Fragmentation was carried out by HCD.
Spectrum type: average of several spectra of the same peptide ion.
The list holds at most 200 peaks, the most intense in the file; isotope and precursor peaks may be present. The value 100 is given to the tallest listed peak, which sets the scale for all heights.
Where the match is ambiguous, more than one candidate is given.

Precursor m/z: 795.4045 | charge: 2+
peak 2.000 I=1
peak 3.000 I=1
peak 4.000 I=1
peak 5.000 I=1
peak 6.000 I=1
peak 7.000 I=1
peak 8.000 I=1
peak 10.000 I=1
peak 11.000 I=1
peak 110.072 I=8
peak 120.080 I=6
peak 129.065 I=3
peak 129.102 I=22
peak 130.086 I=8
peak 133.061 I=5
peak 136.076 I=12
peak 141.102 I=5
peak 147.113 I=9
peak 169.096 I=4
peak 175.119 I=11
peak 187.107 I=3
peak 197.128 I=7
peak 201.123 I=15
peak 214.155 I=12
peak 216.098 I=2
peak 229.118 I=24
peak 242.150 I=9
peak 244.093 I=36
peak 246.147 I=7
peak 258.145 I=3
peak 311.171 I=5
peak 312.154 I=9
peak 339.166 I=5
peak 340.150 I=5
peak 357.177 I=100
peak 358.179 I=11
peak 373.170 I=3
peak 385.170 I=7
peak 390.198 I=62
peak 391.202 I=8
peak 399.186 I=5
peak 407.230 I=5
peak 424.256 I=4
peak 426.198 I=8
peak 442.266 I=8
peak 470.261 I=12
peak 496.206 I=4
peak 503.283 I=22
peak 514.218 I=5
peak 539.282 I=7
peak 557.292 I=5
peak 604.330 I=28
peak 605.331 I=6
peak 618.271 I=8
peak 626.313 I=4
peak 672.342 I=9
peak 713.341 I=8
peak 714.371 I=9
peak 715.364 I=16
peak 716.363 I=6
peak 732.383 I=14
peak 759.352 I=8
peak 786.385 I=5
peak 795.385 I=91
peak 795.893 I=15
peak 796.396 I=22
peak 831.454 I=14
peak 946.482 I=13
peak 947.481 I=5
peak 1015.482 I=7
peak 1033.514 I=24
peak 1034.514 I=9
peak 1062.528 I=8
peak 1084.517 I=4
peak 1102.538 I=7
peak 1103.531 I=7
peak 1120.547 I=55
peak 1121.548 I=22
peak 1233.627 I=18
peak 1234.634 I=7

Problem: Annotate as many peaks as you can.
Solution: [(390.198, "y3"), (503.283, "y4"), (604.330, "y5"), (732.383, "y6"), (831.454, "y7"), (946.482, "y8"), (1033.514, "y9"), (1120.547, "y10"), (1233.627, "y11"), (229.118, "b2"), (357.177, "b3"), (470.261, "b4"), (557.292, "b5"), (759.352, "b7"), (187.107, "y1-H2O"), (258.145, "y2-H2O"), (373.170, "y3-NH3"), (714.371, "y6-H2O"), (715.364, "y6-NH3"), (407.230, "y7-H2O 2+"), (1102.538, "y10-H2O"), (672.342, "y12-H2O 2+"), (339.166, "b3-H2O"), (340.150, "b3-NH3"), (539.282, "b5-H2O"), (626.313, "b6-H2O"), (201.123, "a2"), (442.266, "a4"), (214.155, "internal-QL-CO"), (216.098, "internal-DQ-CO"), (242.150, "internal-QL"), (244.093, "internal-DQ"), (358.179, "b3 M+1"), (391.202, "y3 M+1"), (605.331, "y5 M+1"), (716.363, "y6-NH3 M+1"), (947.481, "y8 M+1"), (1034.514, "y9 M+1"), (1103.531, "y10-H2O M+1"), (1121.548, "y10 M+1"), (1234.634, "y11 M+1")]

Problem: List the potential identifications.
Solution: IDQLSSDVQTLNAK(cm) (prob. 0.99)

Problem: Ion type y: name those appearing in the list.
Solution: y3, y4, y5, y6, y7, y8, y9, y10 and y11.

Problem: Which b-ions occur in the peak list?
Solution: b2, b3, b4, b5 and b7.

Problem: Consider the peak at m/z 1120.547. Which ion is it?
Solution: The m/z 1120.547 peak is y10, meaning the last 10 residues (SSDVQTLNAK), charge 1+.

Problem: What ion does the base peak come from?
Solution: Ion b3 is the peak at m/z 357.177: the first 3 residues (IDQ), charge 1+.